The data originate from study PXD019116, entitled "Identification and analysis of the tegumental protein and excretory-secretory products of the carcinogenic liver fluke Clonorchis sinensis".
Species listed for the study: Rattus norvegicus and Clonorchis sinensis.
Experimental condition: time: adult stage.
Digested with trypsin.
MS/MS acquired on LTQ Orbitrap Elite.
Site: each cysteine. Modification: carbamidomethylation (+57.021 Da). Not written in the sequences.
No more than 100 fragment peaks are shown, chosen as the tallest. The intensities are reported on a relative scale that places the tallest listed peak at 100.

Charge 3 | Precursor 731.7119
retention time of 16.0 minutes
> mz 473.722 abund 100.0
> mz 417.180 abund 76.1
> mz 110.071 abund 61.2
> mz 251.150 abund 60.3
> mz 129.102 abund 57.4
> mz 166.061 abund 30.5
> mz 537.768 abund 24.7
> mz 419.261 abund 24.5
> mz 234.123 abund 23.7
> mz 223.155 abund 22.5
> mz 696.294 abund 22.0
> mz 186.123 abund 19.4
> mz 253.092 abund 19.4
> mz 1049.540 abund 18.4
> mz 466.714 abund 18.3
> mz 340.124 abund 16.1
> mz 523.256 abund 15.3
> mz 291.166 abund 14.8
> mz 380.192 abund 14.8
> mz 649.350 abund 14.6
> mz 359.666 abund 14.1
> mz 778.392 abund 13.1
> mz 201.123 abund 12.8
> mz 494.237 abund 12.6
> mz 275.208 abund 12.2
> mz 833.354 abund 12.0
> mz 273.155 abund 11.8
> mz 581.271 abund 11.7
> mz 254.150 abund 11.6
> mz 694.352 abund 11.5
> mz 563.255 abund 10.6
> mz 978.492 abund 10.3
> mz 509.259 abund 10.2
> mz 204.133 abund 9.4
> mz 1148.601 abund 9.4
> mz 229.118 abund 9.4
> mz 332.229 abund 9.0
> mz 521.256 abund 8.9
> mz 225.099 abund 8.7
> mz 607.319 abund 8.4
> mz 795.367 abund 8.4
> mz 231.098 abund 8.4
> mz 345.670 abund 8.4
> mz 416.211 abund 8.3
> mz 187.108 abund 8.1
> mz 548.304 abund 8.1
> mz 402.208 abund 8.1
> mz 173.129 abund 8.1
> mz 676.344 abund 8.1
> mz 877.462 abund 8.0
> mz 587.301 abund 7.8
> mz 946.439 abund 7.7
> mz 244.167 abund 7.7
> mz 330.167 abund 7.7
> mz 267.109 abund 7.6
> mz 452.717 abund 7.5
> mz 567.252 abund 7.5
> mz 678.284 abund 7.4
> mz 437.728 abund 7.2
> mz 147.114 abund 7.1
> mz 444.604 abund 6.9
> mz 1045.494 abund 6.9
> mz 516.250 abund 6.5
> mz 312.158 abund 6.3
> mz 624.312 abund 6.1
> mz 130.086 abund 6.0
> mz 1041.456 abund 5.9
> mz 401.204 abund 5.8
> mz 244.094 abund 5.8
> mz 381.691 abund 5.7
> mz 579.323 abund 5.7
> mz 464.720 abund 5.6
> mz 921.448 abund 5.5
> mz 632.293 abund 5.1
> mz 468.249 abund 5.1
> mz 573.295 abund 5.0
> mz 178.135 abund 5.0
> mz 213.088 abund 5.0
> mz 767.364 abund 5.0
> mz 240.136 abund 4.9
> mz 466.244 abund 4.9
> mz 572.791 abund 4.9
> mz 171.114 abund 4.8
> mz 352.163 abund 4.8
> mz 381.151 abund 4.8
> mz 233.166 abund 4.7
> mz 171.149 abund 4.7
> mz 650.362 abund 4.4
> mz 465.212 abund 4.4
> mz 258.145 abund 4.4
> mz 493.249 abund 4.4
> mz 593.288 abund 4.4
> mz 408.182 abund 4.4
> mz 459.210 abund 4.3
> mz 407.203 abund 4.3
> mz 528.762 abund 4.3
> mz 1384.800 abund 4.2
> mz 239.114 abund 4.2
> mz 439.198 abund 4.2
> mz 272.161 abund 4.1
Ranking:
1. LHENLSHDVVATVETESGKK [99%]
Precursor mass error: +3.0 ppm | Matched intensity: 60% | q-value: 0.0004 | Organism: Clonorchis sinensis | Precursor neutral mass: 2192.114 Da | Order taken from the database: L1-H2, A11-T12
Assigned peaks: 147.114 y1, 275.208 y2, 332.229 y3, 419.261 y4, 548.304 y5, 649.350 y6, 778.392 y7, 877.462 y8, 1049.540 y10, 251.150 b2, 380.192 b3, 494.237 b4, 607.319 b5, 694.352 b6, 416.211 b7++, 946.439 b8, 473.722 b8++, 523.256 b9++, 572.791 b10++, 129.102 y1-H2O, 130.086 y1-NH3, 676.344 b6-H2O, 407.203 b7-H2O++, 464.720 b8-H2O++, 465.212 b8-NH3++, 223.155 a2, 466.244 a4, 579.323 a5, 171.114 int. VA, 173.129 int. LS-CO, 186.123 int. GK, 201.123 int. LS, 213.088 int. ET-H2O, 225.099 int. SH, 229.118 int. VE, 231.098 int. ET, 239.114 int. HE-CO, 244.094 int. EN, 253.092 int. HD, 254.150 int. VAT-H2O, 267.109 int. HE, 272.161 int. VAT, 273.155 int. SGK, 312.158 int. TVE-H2O, 330.167 int. TVE, 340.124 int. SHD, 352.163 int. HDV, 381.151 int. HEN, 401.204 int. ATVE, 459.210 int. VETE, 110.071 imm H, 573.295 b10++ isotope